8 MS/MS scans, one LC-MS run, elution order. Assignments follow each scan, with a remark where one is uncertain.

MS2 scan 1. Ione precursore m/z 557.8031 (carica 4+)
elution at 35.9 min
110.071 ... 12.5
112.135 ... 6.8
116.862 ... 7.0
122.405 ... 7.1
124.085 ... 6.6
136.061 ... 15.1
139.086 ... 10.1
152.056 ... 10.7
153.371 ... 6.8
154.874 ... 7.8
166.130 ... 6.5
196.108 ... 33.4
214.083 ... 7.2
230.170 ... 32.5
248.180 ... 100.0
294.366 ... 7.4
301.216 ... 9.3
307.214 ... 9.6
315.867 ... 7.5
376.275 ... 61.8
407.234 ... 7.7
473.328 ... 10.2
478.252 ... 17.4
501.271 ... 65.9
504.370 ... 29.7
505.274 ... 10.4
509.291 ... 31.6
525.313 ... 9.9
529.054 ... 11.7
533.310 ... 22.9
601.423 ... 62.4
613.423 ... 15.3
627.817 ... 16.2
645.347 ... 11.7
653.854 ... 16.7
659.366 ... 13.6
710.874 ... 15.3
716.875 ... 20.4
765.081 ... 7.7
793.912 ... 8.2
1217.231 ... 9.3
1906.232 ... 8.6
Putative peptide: unknown

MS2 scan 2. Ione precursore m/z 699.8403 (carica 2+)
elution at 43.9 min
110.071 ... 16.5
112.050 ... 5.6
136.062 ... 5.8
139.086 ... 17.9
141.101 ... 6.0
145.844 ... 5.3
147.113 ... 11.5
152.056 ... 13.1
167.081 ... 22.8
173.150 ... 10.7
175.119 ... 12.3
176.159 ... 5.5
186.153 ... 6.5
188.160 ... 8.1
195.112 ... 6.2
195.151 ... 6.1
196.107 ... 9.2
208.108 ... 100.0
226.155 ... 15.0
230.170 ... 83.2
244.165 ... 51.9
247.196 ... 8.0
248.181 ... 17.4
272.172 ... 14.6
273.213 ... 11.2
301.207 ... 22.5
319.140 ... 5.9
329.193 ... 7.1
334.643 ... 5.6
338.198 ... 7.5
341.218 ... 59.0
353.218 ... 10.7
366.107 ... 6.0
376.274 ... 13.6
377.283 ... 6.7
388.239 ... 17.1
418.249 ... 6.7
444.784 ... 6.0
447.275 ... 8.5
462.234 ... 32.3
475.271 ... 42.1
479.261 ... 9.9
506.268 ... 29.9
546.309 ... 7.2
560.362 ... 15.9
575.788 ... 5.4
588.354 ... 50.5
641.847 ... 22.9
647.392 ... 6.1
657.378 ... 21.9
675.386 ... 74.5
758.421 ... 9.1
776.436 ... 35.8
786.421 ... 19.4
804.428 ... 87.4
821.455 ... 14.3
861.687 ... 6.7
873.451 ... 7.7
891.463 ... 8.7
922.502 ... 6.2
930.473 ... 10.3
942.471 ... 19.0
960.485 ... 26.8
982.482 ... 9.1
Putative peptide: unknown

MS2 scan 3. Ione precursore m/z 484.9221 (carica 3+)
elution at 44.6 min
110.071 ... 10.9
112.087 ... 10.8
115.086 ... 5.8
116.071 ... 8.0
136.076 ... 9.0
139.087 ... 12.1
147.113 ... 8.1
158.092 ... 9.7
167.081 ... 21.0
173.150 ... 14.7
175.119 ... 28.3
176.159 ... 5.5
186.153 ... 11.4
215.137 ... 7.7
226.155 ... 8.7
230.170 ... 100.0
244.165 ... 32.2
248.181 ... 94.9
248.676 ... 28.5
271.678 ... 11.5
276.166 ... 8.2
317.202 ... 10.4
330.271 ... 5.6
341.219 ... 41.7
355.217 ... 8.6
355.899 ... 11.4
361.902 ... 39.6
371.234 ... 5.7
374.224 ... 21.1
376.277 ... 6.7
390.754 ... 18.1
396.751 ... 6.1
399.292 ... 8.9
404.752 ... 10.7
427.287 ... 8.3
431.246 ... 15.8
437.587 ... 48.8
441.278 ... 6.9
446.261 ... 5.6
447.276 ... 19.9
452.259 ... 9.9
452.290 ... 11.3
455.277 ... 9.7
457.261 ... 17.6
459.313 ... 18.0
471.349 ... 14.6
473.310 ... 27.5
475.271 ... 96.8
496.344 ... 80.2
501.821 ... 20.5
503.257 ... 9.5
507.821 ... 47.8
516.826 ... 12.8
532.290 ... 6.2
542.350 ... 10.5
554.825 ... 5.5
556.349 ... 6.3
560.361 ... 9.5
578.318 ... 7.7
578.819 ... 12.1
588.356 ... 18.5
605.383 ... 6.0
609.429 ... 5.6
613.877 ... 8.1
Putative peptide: not identified

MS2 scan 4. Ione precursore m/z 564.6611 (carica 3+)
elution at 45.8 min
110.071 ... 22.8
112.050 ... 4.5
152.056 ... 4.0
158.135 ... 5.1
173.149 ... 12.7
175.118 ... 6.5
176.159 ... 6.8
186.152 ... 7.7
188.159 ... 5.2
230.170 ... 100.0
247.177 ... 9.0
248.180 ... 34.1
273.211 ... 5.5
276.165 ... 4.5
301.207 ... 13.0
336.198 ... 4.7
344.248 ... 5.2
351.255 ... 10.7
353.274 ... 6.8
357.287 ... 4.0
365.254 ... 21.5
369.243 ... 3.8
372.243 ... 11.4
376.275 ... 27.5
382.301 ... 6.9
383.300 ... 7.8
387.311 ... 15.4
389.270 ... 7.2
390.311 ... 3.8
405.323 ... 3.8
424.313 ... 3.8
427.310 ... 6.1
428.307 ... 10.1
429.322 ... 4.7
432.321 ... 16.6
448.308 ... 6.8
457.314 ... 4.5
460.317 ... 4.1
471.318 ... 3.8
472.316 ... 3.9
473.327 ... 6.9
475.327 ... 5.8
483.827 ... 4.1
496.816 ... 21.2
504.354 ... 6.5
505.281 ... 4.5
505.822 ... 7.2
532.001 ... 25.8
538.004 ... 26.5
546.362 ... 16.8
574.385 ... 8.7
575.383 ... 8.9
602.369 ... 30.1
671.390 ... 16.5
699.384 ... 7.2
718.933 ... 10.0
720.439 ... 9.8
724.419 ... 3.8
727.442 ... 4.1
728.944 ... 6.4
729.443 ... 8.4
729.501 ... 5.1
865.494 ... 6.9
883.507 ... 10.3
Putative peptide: no reliable match

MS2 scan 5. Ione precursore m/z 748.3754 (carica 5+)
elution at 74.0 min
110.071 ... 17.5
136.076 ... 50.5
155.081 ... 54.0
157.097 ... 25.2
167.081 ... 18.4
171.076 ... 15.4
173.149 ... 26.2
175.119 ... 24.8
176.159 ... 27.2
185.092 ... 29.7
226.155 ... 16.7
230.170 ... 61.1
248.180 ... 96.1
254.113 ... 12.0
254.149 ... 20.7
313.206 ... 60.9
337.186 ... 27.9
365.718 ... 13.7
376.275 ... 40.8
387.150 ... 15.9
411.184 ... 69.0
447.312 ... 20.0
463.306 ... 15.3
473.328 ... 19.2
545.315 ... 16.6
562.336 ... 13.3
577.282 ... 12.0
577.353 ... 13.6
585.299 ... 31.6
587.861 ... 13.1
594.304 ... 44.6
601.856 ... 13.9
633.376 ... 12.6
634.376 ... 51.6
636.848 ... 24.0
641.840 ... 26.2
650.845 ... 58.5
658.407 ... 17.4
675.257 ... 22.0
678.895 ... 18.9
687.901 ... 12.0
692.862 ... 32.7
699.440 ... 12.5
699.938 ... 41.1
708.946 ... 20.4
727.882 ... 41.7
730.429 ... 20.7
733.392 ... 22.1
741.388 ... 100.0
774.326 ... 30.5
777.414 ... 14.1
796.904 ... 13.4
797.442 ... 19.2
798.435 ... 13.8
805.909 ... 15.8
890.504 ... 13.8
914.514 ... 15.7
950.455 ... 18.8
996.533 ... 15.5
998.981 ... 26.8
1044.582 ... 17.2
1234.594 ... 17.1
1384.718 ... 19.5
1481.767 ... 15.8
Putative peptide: no reliable match

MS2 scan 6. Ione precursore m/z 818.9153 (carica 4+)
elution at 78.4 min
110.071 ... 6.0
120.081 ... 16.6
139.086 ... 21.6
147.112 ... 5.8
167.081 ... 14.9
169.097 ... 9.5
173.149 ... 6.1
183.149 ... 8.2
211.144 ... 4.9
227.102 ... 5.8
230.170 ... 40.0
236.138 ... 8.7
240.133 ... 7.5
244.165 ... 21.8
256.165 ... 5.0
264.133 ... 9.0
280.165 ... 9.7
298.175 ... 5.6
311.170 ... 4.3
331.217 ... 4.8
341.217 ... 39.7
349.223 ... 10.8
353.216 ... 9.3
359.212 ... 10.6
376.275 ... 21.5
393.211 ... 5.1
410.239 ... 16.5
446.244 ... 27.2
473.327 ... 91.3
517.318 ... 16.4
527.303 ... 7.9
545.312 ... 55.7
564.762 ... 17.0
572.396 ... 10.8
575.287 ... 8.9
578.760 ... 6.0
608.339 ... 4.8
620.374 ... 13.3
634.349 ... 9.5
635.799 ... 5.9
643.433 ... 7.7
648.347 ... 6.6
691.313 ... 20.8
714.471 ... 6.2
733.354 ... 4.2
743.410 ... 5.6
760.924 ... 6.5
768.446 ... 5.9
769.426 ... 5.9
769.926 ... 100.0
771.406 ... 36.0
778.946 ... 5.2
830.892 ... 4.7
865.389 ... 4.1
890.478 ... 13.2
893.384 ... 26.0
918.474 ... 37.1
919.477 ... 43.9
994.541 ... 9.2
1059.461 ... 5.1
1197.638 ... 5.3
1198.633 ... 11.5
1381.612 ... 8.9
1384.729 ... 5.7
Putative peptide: unknown

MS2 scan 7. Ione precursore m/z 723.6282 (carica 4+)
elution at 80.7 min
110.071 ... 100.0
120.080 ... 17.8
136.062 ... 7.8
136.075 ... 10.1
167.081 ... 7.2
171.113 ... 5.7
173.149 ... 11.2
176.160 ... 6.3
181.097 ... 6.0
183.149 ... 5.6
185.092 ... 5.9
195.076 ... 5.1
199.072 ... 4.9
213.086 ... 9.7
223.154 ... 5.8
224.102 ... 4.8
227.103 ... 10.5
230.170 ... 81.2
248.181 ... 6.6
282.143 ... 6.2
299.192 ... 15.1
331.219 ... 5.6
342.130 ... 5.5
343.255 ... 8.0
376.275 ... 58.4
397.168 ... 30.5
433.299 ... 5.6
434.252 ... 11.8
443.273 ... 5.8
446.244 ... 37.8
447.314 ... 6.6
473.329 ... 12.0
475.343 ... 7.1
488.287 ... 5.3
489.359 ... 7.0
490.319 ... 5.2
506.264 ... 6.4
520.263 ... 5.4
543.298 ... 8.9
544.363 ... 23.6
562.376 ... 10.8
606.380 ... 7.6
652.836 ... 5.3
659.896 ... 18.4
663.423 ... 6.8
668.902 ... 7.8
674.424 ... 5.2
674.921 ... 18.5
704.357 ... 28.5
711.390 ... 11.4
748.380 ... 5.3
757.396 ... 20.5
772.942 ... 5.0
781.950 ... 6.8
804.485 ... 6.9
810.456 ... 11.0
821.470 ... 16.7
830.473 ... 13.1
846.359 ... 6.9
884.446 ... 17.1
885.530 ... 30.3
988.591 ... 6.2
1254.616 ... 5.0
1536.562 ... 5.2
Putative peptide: unidentified

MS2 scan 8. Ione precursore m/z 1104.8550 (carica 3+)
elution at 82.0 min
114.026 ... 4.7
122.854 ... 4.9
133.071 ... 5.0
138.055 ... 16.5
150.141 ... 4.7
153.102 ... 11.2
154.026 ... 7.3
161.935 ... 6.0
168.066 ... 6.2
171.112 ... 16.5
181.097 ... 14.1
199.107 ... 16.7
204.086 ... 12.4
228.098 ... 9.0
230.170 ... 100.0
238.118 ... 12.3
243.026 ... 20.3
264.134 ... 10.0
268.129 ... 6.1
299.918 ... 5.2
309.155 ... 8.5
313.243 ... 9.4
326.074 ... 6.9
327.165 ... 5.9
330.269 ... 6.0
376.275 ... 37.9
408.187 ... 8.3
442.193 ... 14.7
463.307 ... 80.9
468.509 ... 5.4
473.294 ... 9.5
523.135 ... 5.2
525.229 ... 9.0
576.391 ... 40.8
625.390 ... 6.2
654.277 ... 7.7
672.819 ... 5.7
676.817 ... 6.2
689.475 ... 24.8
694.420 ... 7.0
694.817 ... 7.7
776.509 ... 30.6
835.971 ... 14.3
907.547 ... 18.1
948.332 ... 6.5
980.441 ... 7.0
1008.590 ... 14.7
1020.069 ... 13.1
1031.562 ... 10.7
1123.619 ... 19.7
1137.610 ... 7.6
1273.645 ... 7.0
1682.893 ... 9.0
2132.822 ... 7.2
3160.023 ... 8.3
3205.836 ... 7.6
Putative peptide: unknown

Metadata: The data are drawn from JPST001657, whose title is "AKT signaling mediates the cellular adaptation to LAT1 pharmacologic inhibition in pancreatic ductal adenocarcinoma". The sample under study is from Homo sapiens. Proteins were subjected to digestion with trypsin. MS instrument: Q Exactive.